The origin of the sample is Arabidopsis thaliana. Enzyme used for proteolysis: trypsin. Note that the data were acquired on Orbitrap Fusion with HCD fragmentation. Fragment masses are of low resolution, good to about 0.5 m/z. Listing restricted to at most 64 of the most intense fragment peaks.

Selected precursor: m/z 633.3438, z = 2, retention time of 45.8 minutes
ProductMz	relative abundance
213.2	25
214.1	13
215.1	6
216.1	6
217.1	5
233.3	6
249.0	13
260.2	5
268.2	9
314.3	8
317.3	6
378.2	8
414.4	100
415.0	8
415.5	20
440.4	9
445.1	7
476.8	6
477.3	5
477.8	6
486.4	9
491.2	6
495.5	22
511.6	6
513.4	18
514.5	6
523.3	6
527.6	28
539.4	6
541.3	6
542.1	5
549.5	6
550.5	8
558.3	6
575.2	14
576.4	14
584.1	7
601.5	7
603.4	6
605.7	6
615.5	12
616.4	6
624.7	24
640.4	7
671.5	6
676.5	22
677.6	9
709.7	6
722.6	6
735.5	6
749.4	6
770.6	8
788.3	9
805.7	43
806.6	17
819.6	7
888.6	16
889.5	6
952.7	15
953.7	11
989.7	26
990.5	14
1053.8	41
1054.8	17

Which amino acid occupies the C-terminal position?
Residue: lysine (K).

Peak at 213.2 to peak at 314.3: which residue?
Taking the difference yields 101.1, in agreement with threonine (T), residue mass 101.0.

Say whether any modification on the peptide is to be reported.
Yes. The peptide carries the following: oxidation on M4.

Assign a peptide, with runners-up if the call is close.
VLTM[+15.9949]EYVPGIK (prob. 99%)

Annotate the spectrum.
b2+ at 213.2, y2+ at 260.2, b3+ at 314.3, y3+ at 317.3, y4+ at 414.4, y8++ at 476.8, y5+ at 513.4, y5+ 13C at 514.5, y9++ at 527.6, y10++ at 584.1, precursor-H2O++ at 624.7, y6+ at 676.5, y6+ 13C at 677.6, b6-H2O+ at 735.5, y7+ at 805.7, y7+ 13C at 806.6, y8+ at 952.7, y8+ 13C at 953.7, y9+ at 1053.8, y9+ 13C at 1054.8